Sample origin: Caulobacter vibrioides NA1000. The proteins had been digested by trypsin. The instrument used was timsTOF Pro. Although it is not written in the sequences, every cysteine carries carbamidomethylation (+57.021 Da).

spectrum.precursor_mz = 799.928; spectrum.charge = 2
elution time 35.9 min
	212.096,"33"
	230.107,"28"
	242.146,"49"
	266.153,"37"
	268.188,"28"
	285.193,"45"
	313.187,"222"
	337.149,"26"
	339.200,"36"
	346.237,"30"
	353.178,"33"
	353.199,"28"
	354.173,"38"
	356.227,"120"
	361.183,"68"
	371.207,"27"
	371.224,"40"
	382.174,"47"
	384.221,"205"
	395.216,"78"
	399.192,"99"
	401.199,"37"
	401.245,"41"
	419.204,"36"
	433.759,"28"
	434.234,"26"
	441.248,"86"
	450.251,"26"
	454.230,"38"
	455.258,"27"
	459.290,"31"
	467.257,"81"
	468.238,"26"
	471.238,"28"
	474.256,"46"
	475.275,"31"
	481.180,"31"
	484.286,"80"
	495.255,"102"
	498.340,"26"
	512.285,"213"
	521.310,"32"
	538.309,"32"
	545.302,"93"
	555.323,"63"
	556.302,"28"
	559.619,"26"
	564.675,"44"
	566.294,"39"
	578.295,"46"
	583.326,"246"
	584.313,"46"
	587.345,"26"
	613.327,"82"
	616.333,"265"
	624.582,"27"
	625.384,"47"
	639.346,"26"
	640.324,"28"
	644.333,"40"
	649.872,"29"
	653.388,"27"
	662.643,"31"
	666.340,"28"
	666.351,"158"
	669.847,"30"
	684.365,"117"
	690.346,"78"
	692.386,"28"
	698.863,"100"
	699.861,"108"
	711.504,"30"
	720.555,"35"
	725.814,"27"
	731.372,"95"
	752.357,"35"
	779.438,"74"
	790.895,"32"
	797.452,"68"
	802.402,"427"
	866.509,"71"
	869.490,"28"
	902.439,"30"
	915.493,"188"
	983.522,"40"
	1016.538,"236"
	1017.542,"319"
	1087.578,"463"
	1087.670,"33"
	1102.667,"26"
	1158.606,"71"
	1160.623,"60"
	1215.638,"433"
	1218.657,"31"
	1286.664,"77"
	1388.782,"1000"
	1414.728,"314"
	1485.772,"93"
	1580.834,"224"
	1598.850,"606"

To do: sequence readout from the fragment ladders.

Given a precursor m/z of 799.928 and a charge of 2+, the neutral mass equals 1597.841 Da.

y ions read from the C-terminal end; the starting point is water plus a proton (19.018):
y ion 361.183: +342.165 = a gap that may be R + W (this step gives no order)
y ion 545.302: +184.119 = a gap that may be A + L/I (this step gives no order)
y ion 616.333: +71.031 = A
y ion 731.372: +115.039 = D
y ion 802.402: +71.030 = A
y ion 915.493: +113.091 = L/I
y ion 1016.538: +101.045 = T
y ion 1087.578: +71.040 = A
y ion 1158.606: +71.028 = A
y ion 1215.638: +57.032 = G
y ion 1286.664: +71.026 = A
y ion 1414.728: +128.064 = Q
y ion 1485.772: +71.044 = A
Remainder from the last y ion to MH+: 113.08 = L/I

The b series is read from the N-terminus and starts from a proton (1.007):
b ion 313.187: +312.180 = a gap (residues unknown)
b ion 384.221: +71.034 = A
b ion 441.248: +57.027 = G
b ion 512.285: +71.037 = A
b ion 583.326: +71.041 = A
b ion 684.365: +101.039 = T
b ion 797.452: +113.087 = L/I
b ion 983.522: +186.070 = a gap that may be W, or A + D, or E + G (this step gives no order)

The steps fix LAQAGAATLADA<184.119><342.165>, where a mass stands for residues that they leave open. Any L could be I.

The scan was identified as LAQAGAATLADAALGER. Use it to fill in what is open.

184.119: AL, 184.121 by calculation
342.165: GER, 342.165 by calculation
Total: 1597.842 Da calculated, 1597.841 Da from the precursor.

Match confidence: 0.99
Peaks accounted for:
285.193  a3
313.187  b3
356.227  a4
361.183  y3
384.221  b4
441.248  b5
484.286  a6
495.255  b6-NH3
512.285  b6
545.302  y5
555.323  a7
566.294  b7-NH3
583.326  b7
616.333  y6
666.351  b8-H2O
684.365  b8
698.863  y15-H2O 2+
731.372  y7
779.438  b9-H2O
797.452  b9
802.402  y8
915.493  y9
983.522  b11
1016.538  y10
1087.578  y11
1158.606  y12
1215.638  y13
1286.664  y14
1414.728  y15
1485.772  y16
1598.850  precursor